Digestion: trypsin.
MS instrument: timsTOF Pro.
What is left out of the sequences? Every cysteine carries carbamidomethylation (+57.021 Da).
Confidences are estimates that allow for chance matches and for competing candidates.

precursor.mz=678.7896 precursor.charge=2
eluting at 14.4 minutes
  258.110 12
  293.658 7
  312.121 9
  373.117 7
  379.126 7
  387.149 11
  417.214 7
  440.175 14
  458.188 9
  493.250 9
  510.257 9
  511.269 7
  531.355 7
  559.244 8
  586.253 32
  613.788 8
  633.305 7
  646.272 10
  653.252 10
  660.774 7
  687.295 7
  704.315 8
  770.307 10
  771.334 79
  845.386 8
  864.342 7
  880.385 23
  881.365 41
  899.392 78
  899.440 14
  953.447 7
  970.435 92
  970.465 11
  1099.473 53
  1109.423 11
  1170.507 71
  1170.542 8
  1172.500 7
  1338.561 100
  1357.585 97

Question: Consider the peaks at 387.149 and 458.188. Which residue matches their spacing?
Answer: Subtraction gives 71.039, which matches the residue mass of alanine (A) (71.037).

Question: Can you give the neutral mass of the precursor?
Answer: Evaluating 2 × (m/z − 1.00728) gives 1355.565 Da.

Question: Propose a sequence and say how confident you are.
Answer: GEAEAQTCFDTK, very high, 99%

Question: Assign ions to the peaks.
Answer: b3 258.110; b4 387.149; b5-H2O 440.175; b5 458.188; y4 510.257; b6 586.253; y5-NH3 653.252; b7 687.295; y6 771.334; y7 899.392; y8 970.435; y9 1099.473; b10 1109.423; y10 1170.507